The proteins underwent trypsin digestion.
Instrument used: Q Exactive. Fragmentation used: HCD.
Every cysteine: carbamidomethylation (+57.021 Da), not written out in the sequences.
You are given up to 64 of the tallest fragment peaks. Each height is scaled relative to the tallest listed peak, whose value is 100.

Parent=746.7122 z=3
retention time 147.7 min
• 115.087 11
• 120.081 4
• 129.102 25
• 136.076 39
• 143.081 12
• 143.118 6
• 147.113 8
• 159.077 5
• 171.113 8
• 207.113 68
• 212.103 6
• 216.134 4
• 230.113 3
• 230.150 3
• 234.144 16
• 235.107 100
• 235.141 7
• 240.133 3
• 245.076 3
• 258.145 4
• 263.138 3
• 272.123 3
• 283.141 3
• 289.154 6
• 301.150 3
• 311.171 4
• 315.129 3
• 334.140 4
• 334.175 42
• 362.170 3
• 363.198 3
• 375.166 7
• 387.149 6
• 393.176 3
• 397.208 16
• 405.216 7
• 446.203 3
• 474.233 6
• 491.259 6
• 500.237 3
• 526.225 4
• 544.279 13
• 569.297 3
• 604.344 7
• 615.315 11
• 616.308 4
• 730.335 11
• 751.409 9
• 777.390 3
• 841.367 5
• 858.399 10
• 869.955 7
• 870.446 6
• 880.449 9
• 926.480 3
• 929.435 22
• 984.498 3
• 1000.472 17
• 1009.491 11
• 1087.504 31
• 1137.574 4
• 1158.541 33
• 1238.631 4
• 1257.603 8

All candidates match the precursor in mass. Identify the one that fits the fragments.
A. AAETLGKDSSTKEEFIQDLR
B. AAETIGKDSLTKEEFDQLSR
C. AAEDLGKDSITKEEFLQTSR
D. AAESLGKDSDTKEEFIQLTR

The answer is AAEDLGKDSITKEEFLQTSR, option C.

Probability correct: 99%
Annotation:
363.198 → y3
491.259 → y4
604.344 → y5
751.409 → y6
880.449 → y7
1009.491 → y8
1137.574 → y9
569.297 → y9 2+
1238.631 → y10
777.390 → y13 2+
869.955 → y15 2+
926.480 → y16 2+
143.081 → b2
272.123 → b3
387.149 → b4
500.237 → b5
615.315 → b12 2+
474.233 → y4-NH3
334.175 → b7-H2O 2+
115.087 → a2
301.150 → internal GKD
120.081 → immonium F
Looks chimeric with: AYVASAAQDAFYSK, charge 2, m/z 746.36; its peaks: y1 147.113, y2 234.144, b2 235.107, y3 397.208, y4 544.279, y6 730.335, y7 858.399, y8 929.435, y9 1000.472, y10 1087.504, y11 1158.541, y12 1257.603